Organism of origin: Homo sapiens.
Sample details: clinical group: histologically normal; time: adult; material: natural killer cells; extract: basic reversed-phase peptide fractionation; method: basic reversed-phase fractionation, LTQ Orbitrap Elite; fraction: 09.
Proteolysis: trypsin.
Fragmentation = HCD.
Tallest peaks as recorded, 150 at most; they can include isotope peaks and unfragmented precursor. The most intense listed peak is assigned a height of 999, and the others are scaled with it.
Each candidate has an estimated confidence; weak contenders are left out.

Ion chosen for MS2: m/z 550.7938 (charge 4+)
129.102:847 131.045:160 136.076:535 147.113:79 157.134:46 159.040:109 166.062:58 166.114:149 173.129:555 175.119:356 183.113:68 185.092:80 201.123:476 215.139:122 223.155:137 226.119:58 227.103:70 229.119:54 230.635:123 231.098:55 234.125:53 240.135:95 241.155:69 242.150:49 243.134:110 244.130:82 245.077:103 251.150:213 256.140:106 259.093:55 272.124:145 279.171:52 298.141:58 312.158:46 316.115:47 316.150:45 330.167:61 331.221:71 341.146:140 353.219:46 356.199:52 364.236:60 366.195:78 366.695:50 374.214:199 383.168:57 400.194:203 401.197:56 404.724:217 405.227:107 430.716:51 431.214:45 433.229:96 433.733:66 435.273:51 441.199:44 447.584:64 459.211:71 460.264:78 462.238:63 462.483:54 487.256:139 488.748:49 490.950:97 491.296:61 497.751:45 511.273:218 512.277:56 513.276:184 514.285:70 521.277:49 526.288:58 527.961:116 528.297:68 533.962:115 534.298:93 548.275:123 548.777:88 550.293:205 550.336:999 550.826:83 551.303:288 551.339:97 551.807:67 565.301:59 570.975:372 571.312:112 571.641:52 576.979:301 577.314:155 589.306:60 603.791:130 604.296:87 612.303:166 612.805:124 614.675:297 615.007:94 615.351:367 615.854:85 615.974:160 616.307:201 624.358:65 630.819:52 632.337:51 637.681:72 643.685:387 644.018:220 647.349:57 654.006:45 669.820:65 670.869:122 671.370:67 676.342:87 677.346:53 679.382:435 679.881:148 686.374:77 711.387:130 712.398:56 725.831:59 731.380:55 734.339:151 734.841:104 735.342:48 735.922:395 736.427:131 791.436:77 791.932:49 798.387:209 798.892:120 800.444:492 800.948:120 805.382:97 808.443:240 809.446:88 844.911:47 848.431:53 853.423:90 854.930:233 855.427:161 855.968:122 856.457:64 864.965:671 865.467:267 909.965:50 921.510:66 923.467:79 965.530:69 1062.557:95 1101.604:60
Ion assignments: y1 +R (175.119), y2 +R (331.221), y2(2+) (166.114), y3 +E (460.264), y3(2+) (230.635), y4 +E (589.306), y6 +AA (731.380), y6(2+) (366.195), y7(2+) +E (430.716), y8(2+) +L (487.256), y9 +K (1101.604), y10(2+) +K (615.351), y11(2+) +Q (679.382), y12(2+) +I (735.922), y12(3+) (490.950), y13(2+) +E (800.444), y13(3+) (533.962), y14(2+) +E (864.965), y14(3+) (576.979), y15(2+) +L (921.510), y15(3+) (614.675), y16(3+) +S (643.685), b1 +[+43.0058]-D (159.040), b2 +L (272.124), b11(2+) (670.869), b11(3+) (447.584), y13-18(2+) (791.436), y14-18(2+) (855.968), y14-17(2+) (856.457), b3-18 (341.146), a1 (131.045), a2 (244.130), internal SLE-18 (312.158), internal SLE (330.167), internal SLEE (459.211), y6(2+) iso1 (366.695), y7(2+) iso1 (431.214), y13(3+) iso1 (534.298), y14(3+) iso1 (577.314), y15(3+) iso1 (615.007), y10(2+) iso1 (615.854), y16(3+) iso1 (644.018), b11(2+) iso1 (671.370), y11(2+) iso1 (679.881), y12(2+) iso1 (736.427), y13-18(2+) iso1 (791.932), y13(2+) iso1 (800.948), y14(2+) iso1 (865.467)
Putative peptide: [+43.0058]-DLSLEEIQKKLEAAEERR
Est. probability: 99%
Chemical formula: C92H158N28O34
Bonds covered: 16 of 17
Precursor neutral mass: 2199.146 Da
Order taken from the database: none